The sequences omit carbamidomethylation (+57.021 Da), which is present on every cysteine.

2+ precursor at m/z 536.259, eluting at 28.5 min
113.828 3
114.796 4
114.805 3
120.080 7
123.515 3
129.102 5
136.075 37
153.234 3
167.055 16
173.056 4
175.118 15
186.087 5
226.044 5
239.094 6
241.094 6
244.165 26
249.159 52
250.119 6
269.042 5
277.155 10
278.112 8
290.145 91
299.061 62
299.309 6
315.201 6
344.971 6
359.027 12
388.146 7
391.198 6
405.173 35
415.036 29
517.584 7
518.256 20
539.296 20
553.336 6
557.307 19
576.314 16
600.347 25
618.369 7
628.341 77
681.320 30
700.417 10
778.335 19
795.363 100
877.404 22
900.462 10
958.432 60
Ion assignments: {"175.118": "y(1) +R", "290.145": "y(2) +D", "405.173": "y(3) +N(deam)", "518.256": "y(4) +I", "681.320": "y(5) +Y", "795.363": "y(6) +N", "958.432": "y(7) +Y", "277.155": "b(2) +IY", "391.198": "b(3) +N", "388.146": "y(3)-NH3", "778.335": "y(6)-NH3", "249.159": "a(2)", "250.119": "int(YN-CO)", "278.112": "int(YN)", "136.075": "Y immonium"}
Peptide candidates:
* IYNYIN(deam)DR 0.99
Chemical formula: C48H70N12O16
Calculated mass: 1070.5033 Da
Share of listed intensity explained: 53%
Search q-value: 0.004
Source protein: Bacterial non-heme ferritin (ftnA, Q99SZ3)
Organism: Staphylococcus aureus
Observed mass: 1070.503 Da
Residues whose order the peaks leave open: none

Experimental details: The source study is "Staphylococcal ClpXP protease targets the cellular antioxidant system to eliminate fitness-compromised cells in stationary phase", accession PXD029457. Material from Staphylococcus aureus was analysed. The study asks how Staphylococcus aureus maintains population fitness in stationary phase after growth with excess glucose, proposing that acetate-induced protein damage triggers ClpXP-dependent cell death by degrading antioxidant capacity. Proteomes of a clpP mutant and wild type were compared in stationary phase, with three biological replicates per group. Proteins were digested with trypsin. The measurements were made on Orbitrap Fusion Lumos.